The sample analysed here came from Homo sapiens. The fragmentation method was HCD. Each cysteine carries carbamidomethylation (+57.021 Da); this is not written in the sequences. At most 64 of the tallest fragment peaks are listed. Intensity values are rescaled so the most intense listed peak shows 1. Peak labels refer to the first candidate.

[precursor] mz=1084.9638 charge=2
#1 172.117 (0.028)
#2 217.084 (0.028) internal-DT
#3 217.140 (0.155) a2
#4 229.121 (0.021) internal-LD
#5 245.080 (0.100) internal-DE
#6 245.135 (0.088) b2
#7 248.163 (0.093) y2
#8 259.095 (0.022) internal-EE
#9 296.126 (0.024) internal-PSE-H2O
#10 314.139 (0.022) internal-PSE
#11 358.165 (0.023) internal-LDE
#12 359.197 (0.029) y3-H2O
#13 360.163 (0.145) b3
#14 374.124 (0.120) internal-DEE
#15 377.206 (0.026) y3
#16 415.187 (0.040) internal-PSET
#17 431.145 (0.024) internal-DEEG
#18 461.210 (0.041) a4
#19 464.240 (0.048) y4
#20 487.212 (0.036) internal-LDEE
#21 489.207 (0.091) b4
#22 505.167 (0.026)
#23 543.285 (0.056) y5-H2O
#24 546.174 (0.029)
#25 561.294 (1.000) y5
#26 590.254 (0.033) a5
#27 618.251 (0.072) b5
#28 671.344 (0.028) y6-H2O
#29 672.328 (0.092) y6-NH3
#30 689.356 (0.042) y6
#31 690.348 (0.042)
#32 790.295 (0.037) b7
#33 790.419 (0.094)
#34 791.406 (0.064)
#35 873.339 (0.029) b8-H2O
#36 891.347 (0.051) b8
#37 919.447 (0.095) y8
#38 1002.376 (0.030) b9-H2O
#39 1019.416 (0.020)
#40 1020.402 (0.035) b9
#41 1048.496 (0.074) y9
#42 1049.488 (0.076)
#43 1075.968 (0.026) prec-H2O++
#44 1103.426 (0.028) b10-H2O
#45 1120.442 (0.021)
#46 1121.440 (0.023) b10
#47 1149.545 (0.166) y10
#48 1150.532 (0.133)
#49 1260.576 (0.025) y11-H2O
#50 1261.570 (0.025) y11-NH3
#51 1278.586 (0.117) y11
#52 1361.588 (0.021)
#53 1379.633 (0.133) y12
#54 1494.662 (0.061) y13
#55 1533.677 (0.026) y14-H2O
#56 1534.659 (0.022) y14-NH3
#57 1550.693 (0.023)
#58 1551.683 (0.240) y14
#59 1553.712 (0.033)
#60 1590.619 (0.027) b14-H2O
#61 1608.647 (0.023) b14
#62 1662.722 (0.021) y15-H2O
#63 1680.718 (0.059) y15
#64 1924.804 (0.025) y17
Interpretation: MLDEEGDTQ[Deamidated]TEETQPSETK
Est. probability: 99%
Lower-ranked matches: -
Mass error: +8.3 ppm; Observed mass: 2167.913 Da